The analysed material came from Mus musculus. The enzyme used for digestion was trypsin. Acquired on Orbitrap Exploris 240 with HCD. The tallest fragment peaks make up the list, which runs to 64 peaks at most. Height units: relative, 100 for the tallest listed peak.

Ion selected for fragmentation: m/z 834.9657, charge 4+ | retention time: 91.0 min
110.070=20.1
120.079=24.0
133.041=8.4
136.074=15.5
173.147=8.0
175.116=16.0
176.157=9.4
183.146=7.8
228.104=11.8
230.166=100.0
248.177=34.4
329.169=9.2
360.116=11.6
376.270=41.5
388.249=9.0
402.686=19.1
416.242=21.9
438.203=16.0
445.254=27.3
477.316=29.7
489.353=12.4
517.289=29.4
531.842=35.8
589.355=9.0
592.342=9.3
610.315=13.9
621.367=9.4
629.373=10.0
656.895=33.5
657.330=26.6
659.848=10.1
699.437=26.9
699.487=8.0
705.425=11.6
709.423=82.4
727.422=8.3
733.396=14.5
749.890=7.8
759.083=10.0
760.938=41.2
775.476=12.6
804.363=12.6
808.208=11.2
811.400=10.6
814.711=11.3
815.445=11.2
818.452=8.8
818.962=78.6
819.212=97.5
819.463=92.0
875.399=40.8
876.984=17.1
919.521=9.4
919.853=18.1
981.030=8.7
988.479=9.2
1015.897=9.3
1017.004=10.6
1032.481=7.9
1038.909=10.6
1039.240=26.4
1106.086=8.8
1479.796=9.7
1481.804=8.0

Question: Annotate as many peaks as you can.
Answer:
230.166,tag ion
376.270,y1
388.249,a1
416.242,b1
477.316,y2
517.289,b2
531.842,y5++
589.355,y6++
592.342,y3
656.895,b7++
705.425,y4
727.422,b4
733.396,K[+229.1629]DIM[+15.9949] internal
760.938,y9++
818.452,y10++
818.962,precursor-CH4SO++++
819.212,precursor-CH4SO++++ M+1
819.463,precursor-CH4SO++++ M+2

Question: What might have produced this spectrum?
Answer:
1. [+229.1629]-WTPIIK[+229.1629]DIM[+15.9949]EDTIEDK[+229.1629]LDTK[+229.1629], 0.99
Probable second peptide in the scan: [+229.1629]-SQPDM[+15.9949]AIM[+15.9949]AVNSFVK[+229.1629]DC[+57.0215]EDPNPLIR (4+, m/z 835.16): y1 175.116, b2 445.254, b4 657.330, y6 709.423, b5 804.363, b6 875.399, b7 988.479